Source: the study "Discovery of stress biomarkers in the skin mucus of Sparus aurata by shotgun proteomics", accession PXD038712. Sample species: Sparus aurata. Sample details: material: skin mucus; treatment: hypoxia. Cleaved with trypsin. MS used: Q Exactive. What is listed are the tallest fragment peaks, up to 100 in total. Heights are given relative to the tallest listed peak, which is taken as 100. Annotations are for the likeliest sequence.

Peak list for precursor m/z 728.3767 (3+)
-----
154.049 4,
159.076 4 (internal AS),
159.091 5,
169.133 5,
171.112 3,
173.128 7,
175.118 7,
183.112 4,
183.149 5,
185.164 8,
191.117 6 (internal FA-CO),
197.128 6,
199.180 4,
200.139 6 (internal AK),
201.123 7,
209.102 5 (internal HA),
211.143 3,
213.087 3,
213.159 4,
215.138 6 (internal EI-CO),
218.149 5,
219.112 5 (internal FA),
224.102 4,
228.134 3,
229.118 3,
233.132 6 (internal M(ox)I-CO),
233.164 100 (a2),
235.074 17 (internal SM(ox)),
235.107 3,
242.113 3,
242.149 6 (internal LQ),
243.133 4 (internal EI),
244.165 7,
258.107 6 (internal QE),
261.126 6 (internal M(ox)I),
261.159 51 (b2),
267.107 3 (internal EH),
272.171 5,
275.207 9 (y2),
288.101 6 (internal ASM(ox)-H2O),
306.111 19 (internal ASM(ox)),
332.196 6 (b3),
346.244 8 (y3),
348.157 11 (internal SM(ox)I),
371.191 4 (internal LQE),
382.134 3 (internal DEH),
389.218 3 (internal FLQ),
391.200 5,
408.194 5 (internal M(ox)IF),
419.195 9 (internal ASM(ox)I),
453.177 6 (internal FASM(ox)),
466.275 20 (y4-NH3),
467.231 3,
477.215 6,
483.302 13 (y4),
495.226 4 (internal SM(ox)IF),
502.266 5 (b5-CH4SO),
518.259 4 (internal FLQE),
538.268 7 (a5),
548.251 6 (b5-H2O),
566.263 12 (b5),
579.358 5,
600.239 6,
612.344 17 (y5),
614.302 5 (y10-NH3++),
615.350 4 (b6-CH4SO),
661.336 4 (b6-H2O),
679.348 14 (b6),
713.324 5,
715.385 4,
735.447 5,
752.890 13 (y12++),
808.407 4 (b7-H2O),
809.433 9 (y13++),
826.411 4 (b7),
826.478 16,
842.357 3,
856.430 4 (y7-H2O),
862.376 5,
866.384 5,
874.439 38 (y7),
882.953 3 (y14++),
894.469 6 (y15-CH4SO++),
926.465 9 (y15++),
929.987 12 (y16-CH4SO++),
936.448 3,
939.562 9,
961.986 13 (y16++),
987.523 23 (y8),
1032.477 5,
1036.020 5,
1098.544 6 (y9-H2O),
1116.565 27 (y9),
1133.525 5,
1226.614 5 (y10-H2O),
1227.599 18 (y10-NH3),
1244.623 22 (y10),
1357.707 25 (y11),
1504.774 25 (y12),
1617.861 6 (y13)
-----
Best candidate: LFASM(ox)IFLQEIFDEHAKK
Assignment confidence: 99%
Alternatives: none in contention
Calculated mass: 2182.1133 Da | Explained intensity: 78% | Cleavages seen: 14 of 17 | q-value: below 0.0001 | Neutral mass: 2182.108 Da